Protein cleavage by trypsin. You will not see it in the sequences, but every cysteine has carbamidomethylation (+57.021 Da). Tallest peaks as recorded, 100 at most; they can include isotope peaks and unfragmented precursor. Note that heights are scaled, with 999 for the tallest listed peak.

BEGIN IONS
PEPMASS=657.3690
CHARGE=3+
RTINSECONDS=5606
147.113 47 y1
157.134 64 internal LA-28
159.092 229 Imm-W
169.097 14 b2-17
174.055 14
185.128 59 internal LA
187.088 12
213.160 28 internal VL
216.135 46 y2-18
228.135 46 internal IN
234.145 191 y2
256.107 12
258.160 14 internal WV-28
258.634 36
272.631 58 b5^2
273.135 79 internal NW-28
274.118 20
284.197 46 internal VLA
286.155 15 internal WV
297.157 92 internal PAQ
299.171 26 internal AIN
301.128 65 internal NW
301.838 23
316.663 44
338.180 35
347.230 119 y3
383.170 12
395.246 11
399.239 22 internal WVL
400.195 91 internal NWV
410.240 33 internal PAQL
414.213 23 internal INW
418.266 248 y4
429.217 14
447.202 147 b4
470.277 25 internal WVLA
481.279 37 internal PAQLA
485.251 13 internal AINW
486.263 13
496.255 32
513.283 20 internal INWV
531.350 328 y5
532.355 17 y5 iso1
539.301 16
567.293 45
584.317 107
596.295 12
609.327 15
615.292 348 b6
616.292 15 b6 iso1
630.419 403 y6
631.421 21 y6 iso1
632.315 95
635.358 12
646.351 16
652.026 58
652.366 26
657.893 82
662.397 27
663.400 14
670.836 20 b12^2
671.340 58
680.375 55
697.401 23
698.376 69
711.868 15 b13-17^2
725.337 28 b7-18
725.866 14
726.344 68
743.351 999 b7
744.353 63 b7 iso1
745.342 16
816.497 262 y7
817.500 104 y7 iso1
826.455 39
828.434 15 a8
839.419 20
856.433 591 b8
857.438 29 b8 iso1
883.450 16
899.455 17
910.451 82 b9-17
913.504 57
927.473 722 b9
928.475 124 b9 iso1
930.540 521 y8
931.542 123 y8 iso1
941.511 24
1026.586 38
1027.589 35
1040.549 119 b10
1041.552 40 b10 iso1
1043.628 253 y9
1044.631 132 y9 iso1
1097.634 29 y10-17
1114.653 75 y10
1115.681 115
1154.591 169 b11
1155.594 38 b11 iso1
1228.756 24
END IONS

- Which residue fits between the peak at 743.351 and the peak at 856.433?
  The gap comes to 113.082. The residue that fits is leucine or isoleucine (L/I), residue mass 113.084.

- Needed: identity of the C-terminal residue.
  Lysine (K)

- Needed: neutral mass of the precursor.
  Applying (m/z − 1.00728) × 3 yields 1969.085 Da.

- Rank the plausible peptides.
  KGCTPAQLAINWVLALSK
ID confidence: firm, 99%
Could also be: none

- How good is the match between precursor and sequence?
  Since the calculated m/z is 657.3679, the error works out to +1.7 ppm.